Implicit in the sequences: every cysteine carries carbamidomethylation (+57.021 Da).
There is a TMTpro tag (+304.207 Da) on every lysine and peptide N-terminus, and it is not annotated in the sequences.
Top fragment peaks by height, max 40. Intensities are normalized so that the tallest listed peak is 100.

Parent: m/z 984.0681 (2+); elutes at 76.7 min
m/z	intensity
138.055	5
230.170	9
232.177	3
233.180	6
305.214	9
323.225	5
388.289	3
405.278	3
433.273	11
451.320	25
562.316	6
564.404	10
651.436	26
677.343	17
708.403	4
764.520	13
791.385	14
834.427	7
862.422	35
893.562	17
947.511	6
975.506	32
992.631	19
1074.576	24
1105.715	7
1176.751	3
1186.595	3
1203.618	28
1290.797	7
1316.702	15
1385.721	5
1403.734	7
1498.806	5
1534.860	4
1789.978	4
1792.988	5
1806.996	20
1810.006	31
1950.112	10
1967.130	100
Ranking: {"QEDNAIVEISLK": "firm"}
Chemical formula: C74[13C]14H149N17[15N]4O28
Explained intensity: 81%
Bonds covered: 11 of 11
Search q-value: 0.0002
Protein: Tetratricopeptide repeat protein 19, mitochondrial (Ttc19, D4A6D7)
Location: 164-175
Neutral mass: 1966.122 Da
Order not fixed by the main ion series: none
Fragment annotation:
mz,ion
305.214,whole tag
405.278,a1
433.273,b1
451.320,y1
562.316,b2
564.404,y2
651.436,y3
677.343,b3
764.520,y4
791.385,b4
834.427,a5
862.422,b5
893.562,y5
947.511,a6
975.506,b6
992.631,y6
1074.576,b7
1105.715,y7
1176.751,y8
1186.595,b8-NH3
1203.618,b8
1290.797,y9
1316.702,b9
1385.721,b10-H2O
1403.734,b10
1498.806,b11-H2O
1534.860,y11
1967.130,parent

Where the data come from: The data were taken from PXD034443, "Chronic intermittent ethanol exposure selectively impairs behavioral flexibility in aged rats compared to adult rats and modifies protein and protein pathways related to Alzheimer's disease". The sample under study is from Rattus norvegicus. Protease: trypsin. The experiment used Q Exactive HF as its mass spectrometer.